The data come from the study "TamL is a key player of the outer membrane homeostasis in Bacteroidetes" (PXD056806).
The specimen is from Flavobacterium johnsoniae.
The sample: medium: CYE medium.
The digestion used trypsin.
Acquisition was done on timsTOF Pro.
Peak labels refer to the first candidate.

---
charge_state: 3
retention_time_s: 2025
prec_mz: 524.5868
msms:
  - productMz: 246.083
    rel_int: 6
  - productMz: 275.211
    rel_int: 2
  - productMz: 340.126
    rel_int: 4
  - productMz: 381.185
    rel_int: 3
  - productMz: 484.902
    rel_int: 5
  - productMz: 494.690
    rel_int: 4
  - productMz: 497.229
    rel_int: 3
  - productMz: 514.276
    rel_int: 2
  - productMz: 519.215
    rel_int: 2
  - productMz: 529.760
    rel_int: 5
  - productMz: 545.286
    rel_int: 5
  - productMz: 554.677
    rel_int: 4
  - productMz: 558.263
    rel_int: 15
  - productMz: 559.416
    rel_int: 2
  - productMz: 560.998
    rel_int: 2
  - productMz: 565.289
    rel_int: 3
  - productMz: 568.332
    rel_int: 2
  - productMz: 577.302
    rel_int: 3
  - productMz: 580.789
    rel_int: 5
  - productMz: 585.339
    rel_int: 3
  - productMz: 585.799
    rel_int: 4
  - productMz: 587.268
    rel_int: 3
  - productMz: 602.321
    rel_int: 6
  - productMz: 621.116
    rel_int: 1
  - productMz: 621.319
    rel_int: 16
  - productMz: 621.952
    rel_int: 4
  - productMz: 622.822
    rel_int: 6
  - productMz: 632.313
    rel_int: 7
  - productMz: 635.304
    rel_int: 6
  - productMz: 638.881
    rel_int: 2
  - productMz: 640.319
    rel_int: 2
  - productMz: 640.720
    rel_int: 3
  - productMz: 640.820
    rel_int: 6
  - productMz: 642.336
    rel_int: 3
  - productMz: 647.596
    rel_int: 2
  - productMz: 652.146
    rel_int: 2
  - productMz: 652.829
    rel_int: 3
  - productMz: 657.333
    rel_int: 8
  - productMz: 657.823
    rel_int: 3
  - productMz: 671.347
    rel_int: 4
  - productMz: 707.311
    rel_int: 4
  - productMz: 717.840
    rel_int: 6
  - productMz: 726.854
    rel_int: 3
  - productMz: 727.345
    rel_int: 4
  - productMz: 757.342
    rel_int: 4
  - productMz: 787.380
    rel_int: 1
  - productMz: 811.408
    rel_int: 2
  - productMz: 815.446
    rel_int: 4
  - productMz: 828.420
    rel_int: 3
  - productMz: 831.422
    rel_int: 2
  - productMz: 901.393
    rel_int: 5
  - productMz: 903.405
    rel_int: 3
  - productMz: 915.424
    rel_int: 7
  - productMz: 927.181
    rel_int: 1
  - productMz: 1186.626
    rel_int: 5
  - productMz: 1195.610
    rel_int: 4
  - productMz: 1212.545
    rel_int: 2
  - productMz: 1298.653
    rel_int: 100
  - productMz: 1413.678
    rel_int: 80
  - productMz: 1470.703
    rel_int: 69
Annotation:
558.263	y4
657.333	y5
901.393	y7
585.799	y9++
621.319	y10++
1298.653	y11
1413.678	y12
1470.703	y13
671.347	b7
915.424	b9
640.319	y5-NH3
640.820	y11-H2O++
726.854	y13-H2O++
727.345	y13-NH3++
497.229	b6-H2O
Best match: TGDGALRDEVGYYR [0.99]
PTMs: none
Bonds covered: 8 of 13
Peptide ends: one end was not made by the enzyme
Stretches of unproven order: L6-R7, D8-E9, G11-R14